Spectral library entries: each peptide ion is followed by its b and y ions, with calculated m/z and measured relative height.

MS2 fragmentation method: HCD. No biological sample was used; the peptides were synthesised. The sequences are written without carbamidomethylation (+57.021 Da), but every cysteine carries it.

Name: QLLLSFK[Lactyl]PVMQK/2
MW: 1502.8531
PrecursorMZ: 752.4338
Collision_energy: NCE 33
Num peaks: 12
147.1128 11 y1
242.1499 45 b2
275.1714 10 y2
355.2340 37 b3
406.2119 26 y3
555.3501 3 b5
602.3331 100 y5
802.4492 24 y6
949.5176 15 y7
1036.5496 49 y8
1149.6337 28 y9
1262.7177 17 y10

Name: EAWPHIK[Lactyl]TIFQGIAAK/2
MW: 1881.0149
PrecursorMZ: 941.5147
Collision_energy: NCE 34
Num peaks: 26
147.1128 100 y1
201.0870 19 b2
218.1499 67 y2
289.1870 78 y3
387.1663 12 b3
402.2711 11 y4
459.2926 29 y5
484.2191 16 b4
587.3511 16 y6
621.2780 40 b5
699.9088 29 y12^2
734.3621 35 b6
734.4196 18 y7
740.8828 10 b12^2
748.4352 73 y13^2
847.5036 19 y8
934.4781 28 b7
948.5513 40 y9
1035.5258 17 b8
1148.6674 88 y10
1261.7515 64 y11
1295.6783 16 b10
1398.8103 23 y12
1480.7583 35 b12
1495.8632 34 y13
1681.9424 18 y14

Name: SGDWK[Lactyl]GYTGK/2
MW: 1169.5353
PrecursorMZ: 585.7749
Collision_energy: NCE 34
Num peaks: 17
145.0608 24 b2
147.1128 18 y1
204.1343 37 y2
260.0877 27 b3
305.1819 46 y3
363.1951 1 y6^2
446.1670 8 b4
456.2347 10 y7^2
468.2453 14 y4
525.2667 100 y5
646.2831 5 b5
703.3046 2 b6
725.3828 73 y6
866.3679 1 b7
911.4622 25 y7
1026.4891 13 y8
1083.5105 5 y9

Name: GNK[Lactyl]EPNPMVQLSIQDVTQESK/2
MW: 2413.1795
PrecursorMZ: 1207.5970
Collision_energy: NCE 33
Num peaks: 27
147.1128 5 y1
172.0717 8 b2
234.1448 13 y2
363.1874 10 y3
372.1878 100 b3
491.2460 11 y4
501.2303 24 b4
592.2937 44 y5
598.2831 4 b5
691.3621 18 y6
712.3260 3 b6
806.3890 23 y7
851.9376 12 y15^2
934.4476 32 y8
940.4193 3 b8
957.4855 6 y17^2
1039.4877 6 b9
1047.5317 24 y9
1134.5443 57 b20^2
1134.5637 57 y10
1167.5463 2 b10
1247.6478 35 y11
1375.7063 32 y12
1474.7748 19 y13
1605.8153 3 y14
1702.8680 32 y15
1913.9637 14 y17

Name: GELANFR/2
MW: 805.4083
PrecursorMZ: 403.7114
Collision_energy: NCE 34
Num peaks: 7
175.1190 66 y1
187.0713 27 b2
300.1554 4 b3
322.1874 100 y2
436.2303 23 y3
507.2674 67 y4
620.3515 52 y5

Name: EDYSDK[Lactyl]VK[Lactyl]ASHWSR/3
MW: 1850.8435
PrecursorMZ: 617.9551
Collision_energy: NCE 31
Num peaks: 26
175.1190 24 y1
245.0768 31 b2
262.1510 25 y2
293.1483 6 y4^2
336.6642 9 y5^2
372.1828 23 y6^2
408.1401 2 b3
448.2303 41 y3
472.2408 62 y7^2
521.7751 48 y8^2
585.2892 27 y4
621.8331 68 y9^2
672.3212 42 y5
679.3466 44 y10^2
702.8175 1 b11^2
722.8626 100 y11^2
743.3583 64 y6
804.3943 14 y12^2
810.3152 1 b6
839.3732 2 b13^2
861.9077 3 y13^2
943.4744 67 y7
1042.5428 16 y8
1242.6589 1 y9
1357.6859 2 y10
1444.7179 2 y11

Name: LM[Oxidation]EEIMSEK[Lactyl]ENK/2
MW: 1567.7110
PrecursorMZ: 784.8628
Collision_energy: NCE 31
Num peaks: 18
147.1128 31 y1
261.1267 93 b2
261.1557 30 y2
390.1693 46 b3
519.2119 68 b4
590.3144 38 y4
632.2960 8 b5
719.3570 30 y5
728.3207 6 y11^2
763.3365 8 b6
806.3890 74 y6
850.3685 1 b7
937.4295 100 y7
979.4111 1 b8
1050.5135 57 y8
1179.5562 31 y9
1308.5988 81 y10
1455.6342 2 y11

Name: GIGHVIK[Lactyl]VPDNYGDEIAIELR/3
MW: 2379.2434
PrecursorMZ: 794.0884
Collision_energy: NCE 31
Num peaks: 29
171.1128 9 b2
175.1190 100 y1
209.1264 12 y3^2
228.1343 7 b3
288.2030 22 y2
365.1932 4 b4
389.2345 3 b7^2
417.2456 17 y3
464.2616 12 b5
530.3297 19 y4
577.3456 8 b6
601.8300 13 b11^2
683.3617 11 b12^2
714.4509 8 y6
752.8676 9 y13^2
777.4617 18 b7
802.4017 3 y14^2
843.4935 12 y7
876.5302 29 b8
958.5204 5 y8
1015.5419 16 y9
1103.5731 17 b20^2
1178.6052 1 y10
1202.6528 2 b11
1292.6481 3 y11
1365.7162 1 b12
1407.6750 8 y12
1504.7278 5 y13
1850.9283 2 b17

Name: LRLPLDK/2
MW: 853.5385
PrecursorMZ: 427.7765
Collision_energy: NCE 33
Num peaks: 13
147.1128 70 y1
240.6683 8 b4^2
262.1397 47 y2
270.1924 31 b2
371.2345 2 y6^2
375.2238 5 y3
383.2765 66 b3
472.2766 9 y4
480.3293 7 b4
585.3607 8 y5
593.4133 45 b5
708.4403 100 b6
741.4617 3 y6

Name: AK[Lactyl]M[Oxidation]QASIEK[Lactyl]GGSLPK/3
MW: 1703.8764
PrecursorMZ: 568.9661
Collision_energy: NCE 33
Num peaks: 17
147.1128 99 y1
244.1656 95 y2
272.1605 23 b2
357.2496 11 y3
419.1959 15 b3
501.3031 12 y5
547.2545 50 b4
558.3246 100 y6
618.2916 25 b5
705.3236 15 b6
717.3689 9 y13^2
758.4407 45 y7
818.4077 8 b7
887.4833 48 y8
947.4503 12 b8
1000.5673 12 y9
1087.5994 10 y10

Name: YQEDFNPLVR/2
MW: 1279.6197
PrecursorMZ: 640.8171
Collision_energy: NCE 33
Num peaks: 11
175.1190 23 y1
274.1874 4 y2
292.1292 23 b2
387.2714 2 y3
421.1718 2 b3
484.3242 30 y4
598.3671 13 y5
745.4355 31 y6
860.4625 35 y7
989.5051 100 y8
1117.5636 6 y9

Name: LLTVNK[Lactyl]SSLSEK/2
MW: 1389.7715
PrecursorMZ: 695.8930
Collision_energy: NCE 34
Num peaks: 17
147.1128 25 y1
227.1754 49 b2
276.1554 5 y2
328.2231 24 b3
363.1874 26 y3
427.2915 3 b4
476.2715 11 y4
482.7509 4 y8^2
532.2852 4 y9^2
541.3344 3 b5
563.3035 21 y5
650.3356 54 y6
850.4517 33 y7
964.4946 100 y8
1063.5630 46 y9
1164.6107 89 y10
1277.6947 5 y11